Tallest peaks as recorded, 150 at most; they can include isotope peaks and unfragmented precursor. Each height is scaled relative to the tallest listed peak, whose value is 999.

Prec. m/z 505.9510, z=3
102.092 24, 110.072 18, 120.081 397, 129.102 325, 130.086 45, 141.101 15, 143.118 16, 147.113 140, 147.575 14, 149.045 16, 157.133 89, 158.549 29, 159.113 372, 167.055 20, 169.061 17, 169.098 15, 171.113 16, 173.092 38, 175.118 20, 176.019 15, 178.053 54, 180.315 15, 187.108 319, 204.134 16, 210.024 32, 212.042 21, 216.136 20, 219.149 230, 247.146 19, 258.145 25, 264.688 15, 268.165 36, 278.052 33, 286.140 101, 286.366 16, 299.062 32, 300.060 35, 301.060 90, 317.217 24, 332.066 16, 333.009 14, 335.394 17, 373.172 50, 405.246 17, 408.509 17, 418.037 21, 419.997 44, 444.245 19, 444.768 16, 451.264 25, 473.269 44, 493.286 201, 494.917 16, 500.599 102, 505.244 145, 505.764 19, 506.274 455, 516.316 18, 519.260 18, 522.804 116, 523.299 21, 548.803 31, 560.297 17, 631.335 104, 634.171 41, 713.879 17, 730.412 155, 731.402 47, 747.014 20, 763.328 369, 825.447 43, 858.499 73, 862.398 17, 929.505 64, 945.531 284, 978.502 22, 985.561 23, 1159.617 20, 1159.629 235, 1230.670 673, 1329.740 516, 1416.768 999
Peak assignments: 129.102 = y1-H2O; 130.086 = y1-NH3; 143.118 = internal VA-CO; 147.113 = y1; 159.113 = y3++; 169.098 = b2-H2O; 171.113 = internal VA; 187.108 = b2; 216.136 = internal SK; 258.145 = internal SVA; 268.165 = b3-H2O; 286.140 = internal VAD; 317.217 = y3; 373.172 = internal SVAD; 473.269 = y9++; 516.316 = y5; 522.804 = y10++; 631.335 = y6; 730.412 = y7; 858.499 = y8; 945.531 = y9; 1159.629 = y11; 1230.670 = y12; 1329.740 = y13; 1416.768 = y14
Best match: VSVADVSKVDQAGLK [99%]
Mods: none
Calculated monoisotopic mass: 1514.8304 Da
Precursor mass error: +0.5 ppm
Intensity explained: 59%
Bonds covered: 12 of 14
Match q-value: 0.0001
Protein match: PTS system glucose-specific EIICB component (ptsG, P69788)
Protein's organism: Escherichia coli
Order not shown by the fragments: Q11-A12, G13-L14

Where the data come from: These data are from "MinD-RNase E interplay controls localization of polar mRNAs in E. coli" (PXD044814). The sample was obtained from Escherichia coli. Recorded for this sample: strain: chi1488 (minicell-producing); material: minicells (cell poles); extract: anti-GFP pull-down of MS2-GFP-bound RNA, on-bead tryptic digest. Protease for the digest: trypsin. MS instrument: Q Exactive Plus. Fragments with a clear isotope pattern were recalculated as singly charged ions.